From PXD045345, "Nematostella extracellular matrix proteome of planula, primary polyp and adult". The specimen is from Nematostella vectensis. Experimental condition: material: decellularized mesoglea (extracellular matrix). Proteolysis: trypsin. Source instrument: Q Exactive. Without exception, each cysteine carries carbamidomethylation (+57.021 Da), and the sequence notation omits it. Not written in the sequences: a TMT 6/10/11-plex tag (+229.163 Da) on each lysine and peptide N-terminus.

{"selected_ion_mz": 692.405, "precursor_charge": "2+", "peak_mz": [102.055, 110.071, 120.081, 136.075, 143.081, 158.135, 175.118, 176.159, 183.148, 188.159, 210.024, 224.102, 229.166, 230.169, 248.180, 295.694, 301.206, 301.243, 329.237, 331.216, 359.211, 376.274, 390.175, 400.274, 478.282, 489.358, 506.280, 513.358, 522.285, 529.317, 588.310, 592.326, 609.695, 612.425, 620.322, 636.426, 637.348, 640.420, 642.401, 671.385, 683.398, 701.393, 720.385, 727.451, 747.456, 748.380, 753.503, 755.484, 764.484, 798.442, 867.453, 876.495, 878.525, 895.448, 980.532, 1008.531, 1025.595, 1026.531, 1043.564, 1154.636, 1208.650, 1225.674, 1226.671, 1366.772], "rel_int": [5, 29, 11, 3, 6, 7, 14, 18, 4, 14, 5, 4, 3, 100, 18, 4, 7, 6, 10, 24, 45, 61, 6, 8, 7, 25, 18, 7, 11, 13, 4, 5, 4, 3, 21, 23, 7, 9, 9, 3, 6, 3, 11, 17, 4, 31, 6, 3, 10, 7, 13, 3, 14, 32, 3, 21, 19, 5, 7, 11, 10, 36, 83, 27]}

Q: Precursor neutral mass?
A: 1382.795 Da, where the mass equals 2 times (m/z − 1.00728).

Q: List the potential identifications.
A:
* EFNQFIK, probability 99%

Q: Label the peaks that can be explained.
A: 230.169 cleaved tag, 376.274 y1, 359.211 b1, 895.448 b5, 748.380 b4, 489.358 y2, 331.216 a1, 636.426 y3, 1008.531 b6, 620.322 b3, 1025.595 y6, 506.280 b2, 878.525 y5, 867.453 a5, 120.081 F immonium, 720.385 a4, 764.484 y4, 478.282 a2, 683.398 precursor-18^2, 390.175 internal FNQ, 102.055 E immonium, 592.326 a3, 747.456 y4-17, 980.532 a6

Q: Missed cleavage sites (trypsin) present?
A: There are none.

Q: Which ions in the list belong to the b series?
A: b1, b2, b3, b4, b5 and b6.

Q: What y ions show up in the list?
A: y1, y2, y3, y4, y5 and y6.

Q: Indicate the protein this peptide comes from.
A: Uncharacterized protein (NEMVEDRAFT_v1g226879, A7S667), residues 815 to 821.